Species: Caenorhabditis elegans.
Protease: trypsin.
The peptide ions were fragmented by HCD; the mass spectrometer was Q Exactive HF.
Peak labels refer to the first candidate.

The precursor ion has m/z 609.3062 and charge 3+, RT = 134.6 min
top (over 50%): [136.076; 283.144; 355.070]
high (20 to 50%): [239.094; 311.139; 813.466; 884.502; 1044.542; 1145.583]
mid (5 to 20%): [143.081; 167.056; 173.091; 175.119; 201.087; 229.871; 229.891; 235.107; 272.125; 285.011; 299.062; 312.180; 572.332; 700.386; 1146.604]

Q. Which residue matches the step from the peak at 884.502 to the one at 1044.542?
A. A residue mass of 160.031, that of cysteine (C) with carbamidomethylation, matches the observed gap of 160.040.

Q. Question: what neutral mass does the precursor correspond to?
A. 1824.897 Da; that is (m/z − 1.00728) times 3.

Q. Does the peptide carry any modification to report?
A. Yes. Modification entry: carbamidomethylation on C8.

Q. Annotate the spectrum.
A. immonium Y = 136.076 | a_2 = 283.144 | y_9 = 1145.583 | y_8 = 1044.542 | b_2 = 311.139 | y_6 = 813.466 | y_7 = 884.502 | y_1 = 175.119 | y_4 = 572.332 | internal-AAE = 272.125 | y_5 = 700.386 | y_2 = 312.180 | internal-AA = 143.081 | internal-AE = 201.087 | internal-YA = 235.107 | internal-AE-CO = 173.091

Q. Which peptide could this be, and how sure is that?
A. FYAAEVTC[Carbamidomethyl]ALQFLHR 99%